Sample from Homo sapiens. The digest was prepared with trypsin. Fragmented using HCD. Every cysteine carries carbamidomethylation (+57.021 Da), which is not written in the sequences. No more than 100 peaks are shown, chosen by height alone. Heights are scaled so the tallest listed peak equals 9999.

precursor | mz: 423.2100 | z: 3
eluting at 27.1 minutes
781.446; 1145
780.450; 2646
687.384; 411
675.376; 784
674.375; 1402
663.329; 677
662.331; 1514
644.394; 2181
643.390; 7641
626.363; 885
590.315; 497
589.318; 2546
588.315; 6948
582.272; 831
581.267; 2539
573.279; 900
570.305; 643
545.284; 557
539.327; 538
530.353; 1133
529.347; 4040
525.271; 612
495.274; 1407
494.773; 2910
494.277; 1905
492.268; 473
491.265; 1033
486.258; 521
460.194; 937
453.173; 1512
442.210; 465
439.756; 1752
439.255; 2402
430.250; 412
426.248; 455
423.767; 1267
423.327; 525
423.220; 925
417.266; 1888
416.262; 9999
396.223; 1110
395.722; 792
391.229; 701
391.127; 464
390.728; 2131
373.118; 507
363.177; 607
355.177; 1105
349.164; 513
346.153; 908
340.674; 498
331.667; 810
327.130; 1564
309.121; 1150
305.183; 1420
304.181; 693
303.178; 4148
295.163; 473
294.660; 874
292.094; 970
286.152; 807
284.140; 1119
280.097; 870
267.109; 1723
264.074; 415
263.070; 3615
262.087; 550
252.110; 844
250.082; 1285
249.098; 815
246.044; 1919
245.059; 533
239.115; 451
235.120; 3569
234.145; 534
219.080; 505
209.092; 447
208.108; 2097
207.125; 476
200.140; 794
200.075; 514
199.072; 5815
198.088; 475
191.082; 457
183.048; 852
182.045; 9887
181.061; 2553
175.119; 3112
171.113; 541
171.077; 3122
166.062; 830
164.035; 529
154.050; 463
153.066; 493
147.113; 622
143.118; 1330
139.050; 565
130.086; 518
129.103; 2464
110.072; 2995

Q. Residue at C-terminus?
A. R (arginine).

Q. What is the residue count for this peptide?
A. 10 residues.

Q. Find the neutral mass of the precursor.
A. By the relation M = (m/z − 1.00728) × 3, M is 1266.608 Da.

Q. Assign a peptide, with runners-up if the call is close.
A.
- DM(+15.99)QPHNILQR: 90%

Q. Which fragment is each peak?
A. 175.119 y1, 303.178 y2, 416.262 y3, 529.347 y4, 643.390 y5, 780.450 y6, 390.728 y6^2, 439.255 y7^2, 263.070 b2, 391.127 b3, 286.152 y2-NH3, 626.363 y5-NH3, 494.773 y8-NH3^2, 199.072 b2-CH4SO, 245.059 b2-H2O, 327.130 b3-CH4SO, 373.118 b3-H2O, 349.164 PHN internal, 363.177 QPH internal, 110.072 Imm-H, 200.075 b2-CH4SO isotope, 264.074 b2 isotope, 304.181 y2 isotope, 391.229 y6^2 isotope, 417.266 y3 isotope, 439.756 y7^2 isotope, 495.274 y8-NH3^2 isotope, 530.353 y4 isotope, 644.394 y5 isotope, 781.446 y6 isotope

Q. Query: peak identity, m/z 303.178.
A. That's y2 at m/z 303.178, in other words the last 2 residues (QR), charge 1+.

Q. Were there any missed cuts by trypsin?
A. The peptide contains none.